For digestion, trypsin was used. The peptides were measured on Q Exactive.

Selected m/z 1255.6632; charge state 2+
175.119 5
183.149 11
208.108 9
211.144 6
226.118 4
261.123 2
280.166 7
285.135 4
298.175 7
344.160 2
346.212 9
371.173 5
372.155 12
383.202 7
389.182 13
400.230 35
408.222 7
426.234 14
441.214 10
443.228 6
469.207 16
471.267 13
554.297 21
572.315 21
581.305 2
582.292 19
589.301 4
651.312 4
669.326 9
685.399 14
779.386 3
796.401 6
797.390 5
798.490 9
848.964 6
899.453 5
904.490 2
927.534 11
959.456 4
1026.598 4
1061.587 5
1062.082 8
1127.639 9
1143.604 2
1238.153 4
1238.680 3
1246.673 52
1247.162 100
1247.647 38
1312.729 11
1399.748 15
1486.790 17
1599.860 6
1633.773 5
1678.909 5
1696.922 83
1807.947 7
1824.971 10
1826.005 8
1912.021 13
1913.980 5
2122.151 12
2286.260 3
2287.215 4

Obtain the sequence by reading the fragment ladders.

Precursor record: m/z 1255.6632 | charge 2+ | neutral mass 2509.312 Da.

We read the y series from the C-terminus, starting from water plus a proton (19.018):
y1 175.119: +156.101 = R
y? 400.230: +225.111 = possibly P + Q (order not shown)
y? 471.267: +71.037 = A
y? 572.315: +101.048 = T
y? 685.399: +113.084 = L/I
y? 798.490: +113.091 = L/I
y? 927.534: +129.044 = E
y? 1026.598: +99.064 = V
y? 1127.639: +101.041 = T
y? 1312.729: +185.090 = possibly A + N, or G + Q (order not shown)
y? 1399.748: +87.019 = S
y? 1486.790: +87.042 = S
y? 1599.860: +113.070 = L/I
y? 1696.922: +97.062 = P
y? 1824.971: +128.049 = Q
y? 1912.021: +87.050 = S
y? 2122.151: +210.130 = possibly L/I + P (order not shown)
Whole peptide (MH+) minus the last y ion: 388.17 = a stretch of undetermined residues

b series, read from the N-terminus, beginning at a proton (1.007):
b2 226.118: +225.111 = possibly P + Q (order not shown)
b3 389.182: +163.064 = Y

Putting the steps together: <225.111>Y<210.130>SQPLSS<185.090>TVELLTA<225.111>R. This is not a full sequence. Each L may be isoleucine.

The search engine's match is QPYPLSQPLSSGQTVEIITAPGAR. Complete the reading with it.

Gap 225.111 -> QP (225.111)
Gap 210.130 -> PL (210.137)
Gap 185.090 -> GQ (185.080)
Gap 225.111 -> PGA (225.111)
Peptide mass: 2509.318 Da (calculated).

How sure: 99%
Fragment annotation: y1 (175.119), internal-PL-CO (183.149), b2-H2O (208.108), internal-PL (211.144), b2 (226.118), internal-PY (261.123), internal-PLS-H2O (280.166), internal-PLS (298.175), b3-H2O (371.173), b3-NH3 (372.155), y4-NH3 (383.202), b3 (389.182), y4 (400.230), internal-PLSQ (426.234), b4-NH3 (469.207), y5 (471.267), y6-H2O (554.297), y6 (572.315), b5-H2O (581.305), b5-NH3 (582.292), b6-NH3 (669.326), y7 (685.399), b7-H2O (796.401), b7-NH3 (797.390), y8 (798.490), y17 2+ (848.964), y18-NH3 2+ (904.490), y9 (927.534), y10 (1026.598), y21 2+ (1061.587), y21 2+ isotope (1062.082), y11 (1127.639), y12-NH3 (1238.680), parent-H2O 2+ (1246.673), parent-NH3 2+ (1247.162), y13 (1312.729), y14 (1399.748), y15 (1486.790), y16 (1599.860), y17-H2O (1678.909), y17 (1696.922), b17-H2O (1807.947), y18 (1824.971), y19 (1912.021), y21 (2122.151)